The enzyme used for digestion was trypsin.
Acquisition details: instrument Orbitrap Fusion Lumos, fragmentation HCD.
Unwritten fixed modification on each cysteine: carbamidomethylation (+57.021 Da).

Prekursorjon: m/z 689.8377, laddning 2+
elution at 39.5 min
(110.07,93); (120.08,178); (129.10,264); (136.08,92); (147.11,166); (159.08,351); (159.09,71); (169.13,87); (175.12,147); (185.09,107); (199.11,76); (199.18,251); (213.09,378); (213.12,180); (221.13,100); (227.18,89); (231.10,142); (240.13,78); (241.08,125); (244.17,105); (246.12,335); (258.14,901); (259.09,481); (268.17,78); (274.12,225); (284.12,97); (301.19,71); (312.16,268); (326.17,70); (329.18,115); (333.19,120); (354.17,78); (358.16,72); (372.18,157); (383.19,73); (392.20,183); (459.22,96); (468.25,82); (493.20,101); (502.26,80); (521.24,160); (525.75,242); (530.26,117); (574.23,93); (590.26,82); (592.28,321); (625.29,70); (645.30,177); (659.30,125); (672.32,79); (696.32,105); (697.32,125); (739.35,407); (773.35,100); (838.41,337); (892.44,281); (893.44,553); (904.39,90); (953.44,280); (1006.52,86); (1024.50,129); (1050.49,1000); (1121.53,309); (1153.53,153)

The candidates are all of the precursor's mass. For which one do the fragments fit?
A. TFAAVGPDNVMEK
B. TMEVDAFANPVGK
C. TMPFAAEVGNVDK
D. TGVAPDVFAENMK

D
b and y ions matched: 2 for A, 1 for B, 1 for C and 13 for D.

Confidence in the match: 0.99
Explained peaks: 147.11 (y1), 392.20 (y3), 521.24 (y4), 592.28 (y5), 739.35 (y6), 838.41 (y7), 953.44 (y8), 1050.49 (y9), 525.75 (y9^2), 1121.53 (y10), 159.08 (b2), 258.14 (b3), 329.18 (b4), 129.10 (y1-H2O), 240.13 (b3-H2O), 301.19 (a4), 185.09 (internal-PD-CO), 213.09 (internal-PD), 268.17 (internal-VAP), 284.12 (internal-APD), 312.16 (internal-PDV), 383.19 (internal-VAPD), 530.26 (internal-PDVFA), 659.30 (internal-PDVFAE), 120.08 (F immonium)
Probable second peptide in the scan: EEIIPVAAEYDK (2+), giving 259.09 (b2), 372.18 (b3), 625.29 (y5), 696.32 (y6), 892.44 (y8)